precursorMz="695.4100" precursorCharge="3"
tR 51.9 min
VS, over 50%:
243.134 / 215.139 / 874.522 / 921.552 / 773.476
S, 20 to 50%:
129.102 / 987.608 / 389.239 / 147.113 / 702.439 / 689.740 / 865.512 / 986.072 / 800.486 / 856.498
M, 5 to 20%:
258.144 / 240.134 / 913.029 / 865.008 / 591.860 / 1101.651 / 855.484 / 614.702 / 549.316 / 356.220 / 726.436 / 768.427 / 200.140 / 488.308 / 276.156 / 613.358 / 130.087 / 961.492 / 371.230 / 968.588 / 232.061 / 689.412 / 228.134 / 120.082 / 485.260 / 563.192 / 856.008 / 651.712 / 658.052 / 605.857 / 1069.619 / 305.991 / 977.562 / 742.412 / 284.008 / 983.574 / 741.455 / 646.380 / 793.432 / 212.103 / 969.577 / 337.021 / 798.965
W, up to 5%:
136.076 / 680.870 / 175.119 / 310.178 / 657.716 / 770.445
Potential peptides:
1) IELEKLEKNLTATLVLEK (99%)
PTMs: none
Formula: C94H166N22O30
Monoisotopic mass: 2083.2140 Da
Mass error: -2.8 ppm
Matched intensity: 82%
Bond coverage: 16 of 17
Protein: HAUS augmin-like complex subunit 1 (HAUS1, Q96CS2)
Residues: 138-155
Organism: Homo sapiens
Observed mass: 2083.208 Da
Interpreted peaks: 243.134: b2 | 215.139: a2 | 874.522: y8 | 921.552: y16^2 | 773.476: y7 | 129.102: y1-H2O | 987.608: y9 | 389.239: y3 | 147.113: y1 | 702.439: y6 | 689.740: precursor-NH3^3 | 865.512: y15^2 isotope | 986.072: y17^2 | 800.486: y14^2 | 258.144: y2-H2O | 913.029: y16-NH3^2 | 865.008: y15^2 | 1101.651: y10 | 855.484: b7 | 614.702: y16^3 | 549.316: b9^2 | 356.220: b3 | 726.436: b6 | 200.140: int(NL-CO) | 488.308: y4 | 276.156: y2 | 613.358: b5 | 130.087: y1-NH3 | 371.230: y3-H2O | 689.412: precursor-H2O^3 | 228.134: int(NL) | 485.260: b4 | 856.008: y15-H2O^2 | 658.052: y17^3 isotope | 605.857: b10^2 | 977.562: y17-NH3^2 | 983.574: b8 | 798.965: b14^2 | 657.716: y17^3

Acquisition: Sampled organism(s): Homo sapiens. The peptides result from digestion with trypsin. The fragments were produced by HCD.